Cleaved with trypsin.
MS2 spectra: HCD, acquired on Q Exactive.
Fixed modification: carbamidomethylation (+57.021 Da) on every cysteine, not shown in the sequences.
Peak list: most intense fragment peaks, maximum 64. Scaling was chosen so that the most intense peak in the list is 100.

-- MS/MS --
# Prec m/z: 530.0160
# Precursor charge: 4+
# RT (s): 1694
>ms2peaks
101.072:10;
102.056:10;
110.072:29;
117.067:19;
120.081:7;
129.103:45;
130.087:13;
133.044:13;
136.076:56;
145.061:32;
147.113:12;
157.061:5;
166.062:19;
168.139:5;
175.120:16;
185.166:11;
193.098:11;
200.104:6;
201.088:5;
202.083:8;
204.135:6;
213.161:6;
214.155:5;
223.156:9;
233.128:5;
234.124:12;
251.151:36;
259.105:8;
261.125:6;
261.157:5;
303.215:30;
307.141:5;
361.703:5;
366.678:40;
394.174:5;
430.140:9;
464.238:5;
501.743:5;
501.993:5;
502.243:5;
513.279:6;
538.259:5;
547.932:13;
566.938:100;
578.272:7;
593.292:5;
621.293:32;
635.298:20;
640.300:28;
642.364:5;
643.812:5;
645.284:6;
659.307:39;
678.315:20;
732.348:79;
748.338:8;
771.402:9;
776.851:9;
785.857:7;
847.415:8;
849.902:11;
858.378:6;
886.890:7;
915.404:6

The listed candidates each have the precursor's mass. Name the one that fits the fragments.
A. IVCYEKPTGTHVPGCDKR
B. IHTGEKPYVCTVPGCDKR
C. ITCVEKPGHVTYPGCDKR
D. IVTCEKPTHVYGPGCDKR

(B)
Count of matched b and y ions: 8 for A, 11 for B, 6 for C and 7 for D.

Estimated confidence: very high
Identified fragments: Imm-E 102.056; Imm-H 110.072; Imm-C(cam) 133.044; Imm-Y 136.076; y1 175.120; a2 223.156; b2 251.151; y2 303.215; y6++ 366.678; internal-PGCD 430.140; y17++++ 501.743; y17++++ iso1 501.993; y17++++ iso2 502.243; b9++ 513.279; b5 538.259; y4 578.272; b10++ 593.292; y5 635.298; b11++ 643.812; y6 732.348